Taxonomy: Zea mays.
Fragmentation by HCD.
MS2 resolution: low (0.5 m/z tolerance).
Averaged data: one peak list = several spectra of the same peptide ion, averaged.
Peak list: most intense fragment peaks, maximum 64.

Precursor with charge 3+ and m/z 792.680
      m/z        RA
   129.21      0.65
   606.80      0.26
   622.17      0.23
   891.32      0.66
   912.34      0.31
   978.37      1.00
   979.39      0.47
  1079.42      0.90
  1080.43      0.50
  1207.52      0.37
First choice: ADPM[Oxidation]SHETNVAQTSDGADEEKK [0.60]
Assigned peaks:
y8 891.32
y9 978.37
y9 iso1 979.39
y10 1079.42
y10 iso1 1080.43
y11 1207.52